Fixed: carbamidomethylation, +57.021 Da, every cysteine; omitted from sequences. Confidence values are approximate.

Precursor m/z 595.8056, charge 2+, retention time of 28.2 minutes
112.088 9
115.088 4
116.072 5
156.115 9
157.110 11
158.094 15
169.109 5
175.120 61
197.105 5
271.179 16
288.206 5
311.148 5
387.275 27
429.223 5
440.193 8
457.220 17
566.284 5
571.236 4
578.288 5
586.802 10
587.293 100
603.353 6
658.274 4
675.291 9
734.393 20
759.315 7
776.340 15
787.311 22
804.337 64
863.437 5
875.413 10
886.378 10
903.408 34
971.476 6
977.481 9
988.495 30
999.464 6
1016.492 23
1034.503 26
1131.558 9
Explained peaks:
- y1 +R, 175.120
- y2 +L, 288.206
- y3 +V, 387.275
- y5 +SE, 603.353
- y6 +M, 734.393
- y7 +E, 863.437
- y8 +N, 977.481
- y9 +G, 1034.503
- b4, 457.220
- b6 +MS, 675.291
- b7 +E, 804.337
- b8 +V, 903.408
- b9 +L, 1016.492
- y1-H2O, 157.110
- y1-NH3, 158.094
- y2-NH3, 271.179
- b2-NH3, 197.105
- b3-NH3, 311.148
- b4-NH3, 440.193
- b5-NH3, 571.236
- b6-NH3, 658.274
- b7-NH3, 787.311
- b8-NH3, 886.378
- b9-NH3, 999.464
- a4, 429.223
- a7, 776.340
- a8, 875.413
- a9, 988.495
- p-H2O++, 586.802
- p-NH3++, 587.293
- Imm-R-NH3, 112.088
What it could be: {"RGNEMSEVLR": "99%"}
Theoretical neutral mass: 1189.5874 Da; Error: +7.8 ppm; Share of listed intensity explained: 91%; Cleavages seen: 9 of 9; From protein: V-type proton ATPase catalytic subunit A (ATP6V1A, P38606); Organism: Homo sapiens; Stretches of unproven order: none

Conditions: Species of origin: Homo sapiens. Note that fragmentation was by HCD.